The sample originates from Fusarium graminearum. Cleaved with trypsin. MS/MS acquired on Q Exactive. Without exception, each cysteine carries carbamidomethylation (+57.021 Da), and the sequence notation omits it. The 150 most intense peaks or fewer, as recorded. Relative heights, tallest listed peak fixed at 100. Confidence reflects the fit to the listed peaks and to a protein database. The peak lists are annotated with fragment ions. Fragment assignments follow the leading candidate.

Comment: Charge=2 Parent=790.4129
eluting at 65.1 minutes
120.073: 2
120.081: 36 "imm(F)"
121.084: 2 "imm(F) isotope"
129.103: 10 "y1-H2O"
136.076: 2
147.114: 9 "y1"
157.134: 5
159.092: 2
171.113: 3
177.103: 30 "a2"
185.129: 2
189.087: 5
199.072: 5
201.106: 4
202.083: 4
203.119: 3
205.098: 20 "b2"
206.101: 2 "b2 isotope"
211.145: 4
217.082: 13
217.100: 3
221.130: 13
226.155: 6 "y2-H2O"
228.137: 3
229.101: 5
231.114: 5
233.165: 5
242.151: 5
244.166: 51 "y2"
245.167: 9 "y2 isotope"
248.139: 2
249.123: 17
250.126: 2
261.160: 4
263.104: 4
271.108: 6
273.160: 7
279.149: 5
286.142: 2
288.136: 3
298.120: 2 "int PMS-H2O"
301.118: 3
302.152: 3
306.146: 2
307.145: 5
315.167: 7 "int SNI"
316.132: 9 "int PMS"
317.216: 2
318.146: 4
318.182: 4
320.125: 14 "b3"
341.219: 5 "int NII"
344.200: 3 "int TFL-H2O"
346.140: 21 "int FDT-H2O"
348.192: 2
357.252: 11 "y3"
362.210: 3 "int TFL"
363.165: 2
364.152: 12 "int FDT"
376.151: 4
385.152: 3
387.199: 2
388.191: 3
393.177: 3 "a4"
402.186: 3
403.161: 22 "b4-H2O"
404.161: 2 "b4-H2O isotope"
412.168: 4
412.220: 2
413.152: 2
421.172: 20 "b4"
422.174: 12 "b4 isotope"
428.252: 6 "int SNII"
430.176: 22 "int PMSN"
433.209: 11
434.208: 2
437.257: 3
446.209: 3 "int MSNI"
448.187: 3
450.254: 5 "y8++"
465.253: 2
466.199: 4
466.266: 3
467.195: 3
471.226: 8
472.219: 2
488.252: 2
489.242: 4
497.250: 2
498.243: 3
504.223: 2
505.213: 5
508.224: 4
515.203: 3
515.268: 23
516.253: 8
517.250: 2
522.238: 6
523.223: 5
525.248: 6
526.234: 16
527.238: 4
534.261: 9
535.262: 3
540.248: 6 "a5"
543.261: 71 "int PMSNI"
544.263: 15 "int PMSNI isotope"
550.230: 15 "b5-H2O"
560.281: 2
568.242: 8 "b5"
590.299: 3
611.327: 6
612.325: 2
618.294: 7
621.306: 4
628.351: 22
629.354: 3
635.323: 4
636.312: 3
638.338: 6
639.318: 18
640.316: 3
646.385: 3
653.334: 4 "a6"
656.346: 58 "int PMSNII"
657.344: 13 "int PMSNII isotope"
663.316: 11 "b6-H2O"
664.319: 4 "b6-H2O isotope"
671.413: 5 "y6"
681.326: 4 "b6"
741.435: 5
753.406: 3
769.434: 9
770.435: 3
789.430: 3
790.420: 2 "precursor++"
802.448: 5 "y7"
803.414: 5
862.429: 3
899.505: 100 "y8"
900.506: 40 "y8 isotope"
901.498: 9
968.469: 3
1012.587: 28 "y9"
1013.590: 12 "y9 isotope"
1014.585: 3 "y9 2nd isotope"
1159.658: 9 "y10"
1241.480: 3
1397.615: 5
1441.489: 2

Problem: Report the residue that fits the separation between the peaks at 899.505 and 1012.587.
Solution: The interval measures 113.082 and matches leucine or isoleucine (L/I), residue mass 113.084.

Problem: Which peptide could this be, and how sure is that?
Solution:
1. GFDTFLPMSNIIPK [99%]

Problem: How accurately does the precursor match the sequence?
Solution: The deviation from the calculated m/z of 790.4131 is -0.2 ppm.

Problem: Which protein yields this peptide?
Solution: Fumarylacetoacetase-like C-terminal domain-containing protein (FUG_LOCUS244920, A0A4U9ETA0, Gibberella zeae), residues 132 to 145.